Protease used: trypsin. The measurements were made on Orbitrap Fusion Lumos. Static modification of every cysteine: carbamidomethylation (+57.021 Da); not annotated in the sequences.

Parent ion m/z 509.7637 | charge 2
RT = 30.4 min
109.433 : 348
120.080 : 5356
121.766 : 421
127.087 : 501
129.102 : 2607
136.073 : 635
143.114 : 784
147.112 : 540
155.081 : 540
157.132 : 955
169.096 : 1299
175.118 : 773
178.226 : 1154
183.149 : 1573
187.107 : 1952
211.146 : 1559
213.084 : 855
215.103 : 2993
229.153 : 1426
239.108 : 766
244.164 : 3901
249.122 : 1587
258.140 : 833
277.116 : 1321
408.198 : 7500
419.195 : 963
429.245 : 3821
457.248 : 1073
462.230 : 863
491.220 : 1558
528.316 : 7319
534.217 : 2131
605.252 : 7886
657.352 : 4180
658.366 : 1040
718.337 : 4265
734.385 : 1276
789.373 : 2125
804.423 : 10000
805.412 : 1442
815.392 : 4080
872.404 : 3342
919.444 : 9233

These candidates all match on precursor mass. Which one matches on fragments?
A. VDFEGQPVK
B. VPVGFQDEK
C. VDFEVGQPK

The answer is C.

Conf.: 99%
Labelled peaks: 147.112: y1 +K; 244.164: y2 +P; 429.245: y4 +GQ; 528.316: y5 +V; 657.352: y6 +E; 804.423: y7 +F; 919.444: y8 +D; 215.103: b2 +VD; 491.220: b4 +FE; 872.404: b8; 129.102: y1-H2O; 187.107: a2; 249.122: int. FE-CO; 277.116: int. FE; 120.080: imm(F)